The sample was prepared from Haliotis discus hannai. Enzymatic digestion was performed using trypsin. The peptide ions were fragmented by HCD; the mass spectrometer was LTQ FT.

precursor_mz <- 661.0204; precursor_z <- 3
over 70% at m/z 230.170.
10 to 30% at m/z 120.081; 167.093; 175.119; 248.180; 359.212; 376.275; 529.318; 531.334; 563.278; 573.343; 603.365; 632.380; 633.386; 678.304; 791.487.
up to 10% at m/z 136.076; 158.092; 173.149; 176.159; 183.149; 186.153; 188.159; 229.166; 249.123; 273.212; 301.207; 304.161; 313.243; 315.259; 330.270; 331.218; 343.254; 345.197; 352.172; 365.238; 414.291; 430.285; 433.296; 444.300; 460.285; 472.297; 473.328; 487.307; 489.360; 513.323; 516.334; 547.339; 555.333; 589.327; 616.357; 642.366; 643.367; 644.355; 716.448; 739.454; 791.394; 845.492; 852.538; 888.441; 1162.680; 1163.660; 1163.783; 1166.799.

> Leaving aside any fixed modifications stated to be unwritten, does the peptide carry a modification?
Yes, the peptide carries a TMT 6/10/11-plex tag on K4.

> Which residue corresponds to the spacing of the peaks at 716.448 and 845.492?
Here the gap is 129.044, a match for glutamate (E) with its residue mass of 129.043.

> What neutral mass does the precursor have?
Neutral mass = 3 × (m/z − 1.00728) = 1980.039 Da.

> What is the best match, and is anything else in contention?
SGTK(tmt)IEFTPIDSSVDR (prob. 0.99)

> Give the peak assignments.
tag ion (230.17) | y1 (175.12) | y5 (563.28) | y6 (678.30) | b4 (603.37) | imm. F (120.08) | y8 (888.44) | b6 (845.49) | b10-H2O²⁺ (643.37) | y7 (791.39) | y1-NH3 (158.09) | b5 (716.45) | internal GTK(tmt) (516.33)

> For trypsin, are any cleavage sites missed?
After K4; 1 in total.

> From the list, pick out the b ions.
b4, b5 and b6.

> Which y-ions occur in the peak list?
y1, y5, y6, y7 and y8.

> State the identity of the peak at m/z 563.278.
You are looking at y5 at m/z 563.278, which corresponds to the last 5 residues (SSVDR), charge 1+.